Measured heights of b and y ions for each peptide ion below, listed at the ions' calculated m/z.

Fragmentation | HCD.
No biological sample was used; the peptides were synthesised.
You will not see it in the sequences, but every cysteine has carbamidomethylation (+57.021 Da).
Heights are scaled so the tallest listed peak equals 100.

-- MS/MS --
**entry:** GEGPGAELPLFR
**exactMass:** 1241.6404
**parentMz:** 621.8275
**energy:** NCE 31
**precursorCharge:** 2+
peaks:
pic 175.1190 / 13 = y1
pic 187.0713 / 13 = b2
pic 244.0928 / 10 = b3
pic 322.1874 / 7 = y2
pic 341.1456 / 5 = b4
pic 469.2041 / 8 = b6
pic 500.2847 / 100 = y9^2
pic 528.7955 / 60 = y10^2
pic 532.3242 / 89 = y4
pic 645.4083 / 47 = y5
pic 711.3308 / 7 = b8
pic 774.4509 / 73 = y6
pic 845.4880 / 28 = y7
pic 902.5094 / 46 = y8
pic 999.5622 / 20 = y9
pic 1056.5836 / 15 = y10

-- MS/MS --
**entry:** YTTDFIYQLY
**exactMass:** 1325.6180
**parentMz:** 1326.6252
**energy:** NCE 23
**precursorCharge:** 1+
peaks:
pic 182.0812 / 1 = y1
pic 265.1183 / 1 = b2
pic 295.1652 / 1 = y2
pic 423.2238 / 4 = y3
pic 481.1929 / 5 = b4
pic 586.2871 / 17 = y4
pic 628.2613 / 17 = b5
pic 699.3712 / 6 = y5
pic 741.3454 / 59 = b6
pic 846.4396 / 4 = y6
pic 904.4087 / 34 = b7
pic 961.4666 / 1 = y7
pic 1032.4673 / 70 = b8
pic 1062.5143 / 3 = y8
pic 1145.5514 / 100 = b9

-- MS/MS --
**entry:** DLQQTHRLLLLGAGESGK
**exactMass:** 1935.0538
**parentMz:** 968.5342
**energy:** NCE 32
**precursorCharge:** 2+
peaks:
pic 204.1343 / 8 = y2
pic 291.1663 / 57 = y3
pic 357.1768 / 6 = b3
pic 420.2089 / 10 = y4
pic 477.2303 / 54 = y5
pic 548.2675 / 23 = y6
pic 553.3093 / 7 = b9^2
pic 605.2889 / 100 = y7
pic 609.8513 / 16 = b10^2
pic 666.3933 / 9 = b11^2
pic 694.9041 / 7 = b12^2
pic 718.3730 / 47 = y8
pic 723.3420 / 6 = b6
pic 730.4226 / 10 = b13^2
pic 758.9333 / 6 = b14^2
pic 790.4493 / 7 = y15^2
pic 823.4547 / 35 = b15^2
pic 831.4570 / 35 = y9
pic 854.4786 / 17 = y16^2
pic 866.9706 / 20 = b16^2
pic 879.4431 / 19 = b7
pic 895.4814 / 7 = b17^2
pic 911.0207 / 53 = y17^2
pic 944.5411 / 18 = y10
pic 1105.6113 / 37 = b9
pic 1213.7263 / 6 = y12
pic 1218.6953 / 33 = b10
pic 1331.7794 / 50 = b11
pic 1350.7852 / 7 = y13
pic 1459.8380 / 7 = b13
pic 1645.9020 / 8 = b15

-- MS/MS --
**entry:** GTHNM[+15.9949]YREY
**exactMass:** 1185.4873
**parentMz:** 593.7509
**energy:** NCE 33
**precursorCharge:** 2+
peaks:
pic 159.0764 / 9 = b2
pic 182.0812 / 33 = y1
pic 296.1353 / 24 = b3
pic 410.1783 / 12 = b4
pic 467.2249 / 16 = y3
pic 503.2140 / 30 = b8^2
pic 514.7164 / 100 = y7^2
pic 565.2402 / 15 = y8^2
pic 630.2882 / 20 = y4
pic 777.3236 / 21 = y5
pic 891.3665 / 72 = y6

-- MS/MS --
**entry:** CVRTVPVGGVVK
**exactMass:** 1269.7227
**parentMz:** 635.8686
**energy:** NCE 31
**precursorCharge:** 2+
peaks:
pic 147.1128 / 69 = y1
pic 246.1812 / 68 = y2
pic 357.1918 / 12 = b6^2
pic 402.2711 / 4 = y4
pic 416.2075 / 4 = b3
pic 435.2367 / 11 = b8^2
pic 459.2926 / 14 = y5
pic 463.7475 / 40 = b9^2
pic 513.2817 / 13 = b10^2
pic 616.3235 / 26 = b5
pic 655.4138 / 15 = y7
pic 754.4822 / 4 = y8
pic 812.4447 / 19 = b7
pic 855.5298 / 4 = y9
pic 869.4662 / 14 = b8
pic 926.4877 / 100 = b9
pic 1025.5560 / 93 = b10
pic 1124.6245 / 39 = b11

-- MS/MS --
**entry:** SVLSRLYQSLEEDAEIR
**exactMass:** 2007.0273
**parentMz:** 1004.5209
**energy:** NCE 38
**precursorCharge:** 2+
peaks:
pic 175.1190 / 68 = y1
pic 187.1077 / 30 = b2
pic 288.2030 / 100 = y2
pic 300.1918 / 14 = b3
pic 488.2827 / 86 = y4
pic 543.3250 / 15 = b5
pic 603.3097 / 15 = y5
pic 656.4090 / 5 = b6
pic 732.3522 / 11 = y6
pic 819.4723 / 5 = b7
pic 861.3948 / 8 = y7
pic 947.5309 / 13 = b8
pic 974.4789 / 8 = y8
pic 1034.5629 / 7 = b9
pic 1061.5110 / 19 = y9
pic 1147.6470 / 8 = b10
pic 1189.5696 / 11 = y10
pic 1276.6896 / 15 = b11
pic 1352.6328 / 20 = y11
pic 1405.7322 / 8 = b12
pic 1465.7169 / 17 = y12
pic 1520.7592 / 42 = b13
pic 1591.7963 / 4 = b14
pic 1720.8389 / 16 = b15

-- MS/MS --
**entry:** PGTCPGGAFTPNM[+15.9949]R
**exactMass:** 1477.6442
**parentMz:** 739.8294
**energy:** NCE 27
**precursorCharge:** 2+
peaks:
pic 155.0815 / 4 = b2
pic 175.1190 / 2 = y1
pic 256.1292 / 11 = b3
pic 416.1598 / 62 = b4
pic 513.2126 / 2 = b5
pic 532.2531 / 11 = y10^2
pic 533.2501 / 29 = y4
pic 570.2341 / 1 = b6
pic 612.2684 / 22 = y11^2
pic 627.2555 / 2 = b7
pic 634.2977 / 13 = y5
pic 662.7923 / 4 = y12^2
pic 691.3030 / 4 = y13^2
pic 698.2927 / 8 = b8
pic 781.3661 / 16 = y6
pic 845.3610 / 6 = b9
pic 852.4033 / 5 = y7
pic 909.4247 / 8 = y8
pic 946.4088 / 12 = b10
pic 966.4462 / 9 = y9
pic 1063.4989 / 100 = y10
pic 1223.5295 / 7 = y11
pic 1381.5988 / 1 = y13

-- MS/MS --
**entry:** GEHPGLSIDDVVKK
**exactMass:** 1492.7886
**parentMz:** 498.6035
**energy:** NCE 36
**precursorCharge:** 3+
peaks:
pic 147.1128 / 55 = y1
pic 187.0713 / 3 = b2
pic 237.1759 / 3 = y4^2
pic 275.2078 / 77 = y2
pic 294.6894 / 4 = y5^2
pic 324.1302 / 100 = b3
pic 339.6639 / 5 = b7^2
pic 352.2029 / 5 = y6^2
pic 374.2762 / 44 = y3
pic 473.3446 / 32 = y4
pic 478.2045 / 36 = b5
pic 585.8401 / 3 = y11^2
pic 588.3715 / 37 = y5
pic 591.2885 / 48 = b6
pic 678.3206 / 86 = b7
pic 703.3985 / 93 = y6
pic 816.4825 / 11 = y7
pic 903.5146 / 12 = y8
pic 906.4316 / 3 = b9
pic 1021.4585 / 8 = b10
pic 1073.6201 / 3 = y10

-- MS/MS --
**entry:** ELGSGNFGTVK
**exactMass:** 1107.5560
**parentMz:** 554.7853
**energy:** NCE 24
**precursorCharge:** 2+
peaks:
pic 147.1128 / 16 = y1
pic 243.1339 / 24 = b2
pic 246.1812 / 10 = y2
pic 276.1630 / 1 = y5^2
pic 300.1554 / 2 = b3
pic 347.2289 / 5 = y3
pic 361.6952 / 1 = y7^2
pic 387.1874 / 1 = b4
pic 404.2504 / 21 = y4
pic 405.2112 / 10 = y8^2
pic 433.7220 / 23 = y9^2
pic 444.2089 / 1 = b5
pic 490.2640 / 8 = y10^2
pic 551.3188 / 20 = y5
pic 665.3617 / 15 = y6
pic 722.3832 / 58 = y7
pic 809.4152 / 17 = y8
pic 866.4366 / 100 = y9
pic 962.4578 / 1 = b10
pic 979.5208 / 1 = y10

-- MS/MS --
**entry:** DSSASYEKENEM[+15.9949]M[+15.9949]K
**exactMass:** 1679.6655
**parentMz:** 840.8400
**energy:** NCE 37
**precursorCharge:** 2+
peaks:
pic 147.1128 / 55 = y1
pic 203.0663 / 100 = b2
pic 290.0983 / 86 = b3
pic 294.1482 / 98 = y2
pic 361.1354 / 48 = b4
pic 441.1836 / 44 = y3
pic 448.1674 / 60 = b5
pic 471.2070 / 13 = y7^2
pic 570.2262 / 19 = y4
pic 660.7759 / 13 = y10^2
pic 684.2691 / 22 = y5
pic 696.2945 / 18 = y11^2
pic 941.4067 / 42 = y7
pic 997.4109 / 31 = b9
pic 1070.4492 / 33 = y8
pic 1111.4539 / 25 = b10
pic 1233.5126 / 33 = y9
pic 1240.4965 / 20 = b11

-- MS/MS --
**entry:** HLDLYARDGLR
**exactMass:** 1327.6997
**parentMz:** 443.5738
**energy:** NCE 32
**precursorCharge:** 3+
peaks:
pic 175.1190 / 15 = y1
pic 251.1503 / 21 = b2
pic 288.2030 / 1 = y2
pic 308.6799 / 1 = y5^2
pic 344.1985 / 2 = y6^2
pic 345.2245 / 24 = y3
pic 366.1772 / 6 = b3
pic 425.7301 / 4 = y7^2
pic 435.2350 / 1 = b7^2
pic 460.2514 / 8 = y4
pic 479.2613 / 7 = b4
pic 482.2722 / 57 = y8^2
pic 492.7485 / 2 = b8^2
pic 521.2593 / 3 = b9^2
pic 539.7856 / 75 = y9^2
pic 577.8013 / 2 = b10^2
pic 596.3276 / 100 = y10^2
pic 642.3246 / 3 = b5
pic 713.3617 / 1 = b6

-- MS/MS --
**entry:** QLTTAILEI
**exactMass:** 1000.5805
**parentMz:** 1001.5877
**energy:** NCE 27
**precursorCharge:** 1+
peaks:
pic 242.1499 / 12 = b2
pic 261.1445 / 2 = y2
pic 343.1976 / 10 = b3
pic 374.2286 / 5 = y3
pic 444.2453 / 8 = b4
pic 515.2824 / 69 = b5
pic 558.3497 / 3 = y5
pic 628.3665 / 100 = b6
pic 659.3974 / 4 = y6
pic 741.4505 / 46 = b7
pic 760.4451 / 4 = y7
pic 870.4931 / 49 = b8